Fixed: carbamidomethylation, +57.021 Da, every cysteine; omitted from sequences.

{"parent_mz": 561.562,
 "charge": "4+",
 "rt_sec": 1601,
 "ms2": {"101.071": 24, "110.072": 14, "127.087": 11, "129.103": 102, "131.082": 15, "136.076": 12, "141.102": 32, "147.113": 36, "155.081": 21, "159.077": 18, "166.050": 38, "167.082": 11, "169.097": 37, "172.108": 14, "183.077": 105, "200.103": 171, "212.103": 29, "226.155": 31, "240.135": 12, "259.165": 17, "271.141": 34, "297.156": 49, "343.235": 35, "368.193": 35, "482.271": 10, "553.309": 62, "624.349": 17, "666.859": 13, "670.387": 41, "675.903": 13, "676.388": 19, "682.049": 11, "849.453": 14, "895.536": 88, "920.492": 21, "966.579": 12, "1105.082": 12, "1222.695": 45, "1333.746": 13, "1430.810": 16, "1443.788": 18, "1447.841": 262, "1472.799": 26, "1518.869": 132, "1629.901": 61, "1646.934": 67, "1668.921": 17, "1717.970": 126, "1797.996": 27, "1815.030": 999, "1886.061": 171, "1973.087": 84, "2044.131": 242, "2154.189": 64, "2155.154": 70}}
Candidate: AQASAPAQAPKGAQAPKGAQAPVK (0.99)
Modified residues: none
Formula: C97H163N31O30
Calculated mass: 2242.2182 Da
Intensity explained: 91%
Bonds covered: 15 of 23
Species: Mus musculus
Measured neutral mass: 2242.219 Da
Order not shown by the fragments: A1-Q2, G12-Q14, P16-K17, G18-A21, P22-V23
Fragment assignments:
147.113: y1
343.235: y3
670.387: y7
895.536: y9
966.579: y10
1222.695: y13
675.903: y14²⁺
1447.841: y15
1518.869: y16
1646.934: y17
1717.970: y18
1815.030: y19
1886.061: y20
1973.087: y21
2044.131: y22
682.049: y22³⁺
200.103: b2
271.141: b3
129.103: y1-H2O
1430.810: y15-NH3
1629.901: y17-NH3
1797.996: y19-NH3
2154.189: y23-H2O
2155.154: y23-NH3
183.077: b2-NH3
172.108: a2
131.082: internal AS-CO
141.102: internal AP-CO
159.077: internal AS
169.097: internal AP
226.155: internal PK
240.135: internal APA
297.156: internal PAQ
368.193: internal APAQ
482.271: internal PKGAQ
553.309: internal PKGAQA
101.071: imm. Q

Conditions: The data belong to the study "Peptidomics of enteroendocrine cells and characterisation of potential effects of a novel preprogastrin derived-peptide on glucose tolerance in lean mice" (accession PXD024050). The sample was taken from Mus musculus. The workflow contained no protease digestion step. Recorded on Q Exactive.